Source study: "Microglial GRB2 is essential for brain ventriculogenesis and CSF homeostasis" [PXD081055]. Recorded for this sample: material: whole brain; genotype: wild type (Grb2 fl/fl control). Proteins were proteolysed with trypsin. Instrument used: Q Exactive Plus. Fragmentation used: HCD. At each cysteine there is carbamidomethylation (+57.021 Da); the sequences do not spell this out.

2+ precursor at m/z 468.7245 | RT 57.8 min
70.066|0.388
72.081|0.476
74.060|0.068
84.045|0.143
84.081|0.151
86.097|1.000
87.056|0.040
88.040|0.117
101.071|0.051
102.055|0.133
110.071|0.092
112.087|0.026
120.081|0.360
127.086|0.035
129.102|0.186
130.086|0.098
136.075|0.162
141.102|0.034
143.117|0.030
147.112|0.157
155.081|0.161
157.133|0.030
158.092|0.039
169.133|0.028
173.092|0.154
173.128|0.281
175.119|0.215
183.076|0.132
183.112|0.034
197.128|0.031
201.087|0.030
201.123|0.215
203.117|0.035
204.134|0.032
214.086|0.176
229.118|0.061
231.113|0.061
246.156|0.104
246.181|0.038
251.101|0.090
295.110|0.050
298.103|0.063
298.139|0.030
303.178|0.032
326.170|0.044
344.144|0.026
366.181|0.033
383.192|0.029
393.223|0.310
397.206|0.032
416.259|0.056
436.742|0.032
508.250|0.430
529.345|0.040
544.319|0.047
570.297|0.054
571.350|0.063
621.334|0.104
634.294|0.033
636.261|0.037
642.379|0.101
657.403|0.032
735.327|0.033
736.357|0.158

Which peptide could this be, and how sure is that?
* EADLDFAR (high)

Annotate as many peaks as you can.
175.12 is y1, 246.16 is y2, 393.22 is y3, 508.25 is y4, 621.33 is y5, 736.36 is y6, 201.09 is b2, 158.09 is y1-NH3, 183.08 is b2-H2O, 298.10 is b3-H2O, 102.06 is a1, 173.09 is a2, 201.12 is DL-CO internal, 229.12 is DL internal, 344.14 is DLD internal, 84.05 is immonium E-H2O, 86.10 is immonium L/I, 88.04 is immonium D, 112.09 is immonium R-NH3, 120.08 is immonium F